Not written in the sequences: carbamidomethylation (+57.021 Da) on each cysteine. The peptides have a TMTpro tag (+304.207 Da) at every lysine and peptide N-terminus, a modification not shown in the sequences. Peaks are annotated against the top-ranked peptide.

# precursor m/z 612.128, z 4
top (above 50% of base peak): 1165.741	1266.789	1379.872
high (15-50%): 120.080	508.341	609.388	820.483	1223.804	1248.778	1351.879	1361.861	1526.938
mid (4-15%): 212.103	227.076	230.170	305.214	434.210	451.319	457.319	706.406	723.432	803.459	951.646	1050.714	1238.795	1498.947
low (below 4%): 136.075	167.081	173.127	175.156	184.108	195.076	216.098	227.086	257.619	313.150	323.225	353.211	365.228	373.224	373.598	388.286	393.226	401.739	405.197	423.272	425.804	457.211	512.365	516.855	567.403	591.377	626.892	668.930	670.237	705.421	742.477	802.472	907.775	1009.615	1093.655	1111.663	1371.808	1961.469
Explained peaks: 451.319 = y1 | 508.341 = y2 | 609.388 = y3 | 723.432 = y4 | 820.483 = y5 | 425.804 = b2++ | 951.646 = b3 | 1050.714 = b4 | 1165.741 = b5 | 1266.789 = b6 | 1379.872 = b7 | 1526.938 = b8 | 591.377 = y3-H2O | 705.421 = y4-H2O | 706.406 = y4-NH3 | 353.211 = y4-H2O++ | 802.472 = y5-H2O | 803.459 = y5-NH3 | 401.739 = y5-H2O++ | 516.855 = b4-H2O++ | 1248.778 = b6-H2O | 1361.861 = b7-H2O | 1238.795 = a6 | 1351.879 = a7 | 1498.947 = a8 | 184.108 = int(PN-CO) | 212.103 = int(PN) | 216.098 = int(NT) | 313.150 = int(PNT) | 120.080 = imm. F | 305.214 = whole tag
Best candidate: KLTVDTIFVPNTGK, 99%
PTMs: only the fixed ones
Elemental formula: C94[13C]21H192N20[15N]6O30
Matched intensity: 85%

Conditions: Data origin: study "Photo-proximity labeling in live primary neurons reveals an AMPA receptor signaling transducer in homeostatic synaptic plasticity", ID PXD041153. The sample under study is from Rattus norvegicus. The sample: material: primary neurons. Digestion: trypsin. Spectra were acquired on Orbitrap Exploris 480. The peak lists were processed by MaxQuant, which moves fragments of known charge to their 1+ m/z.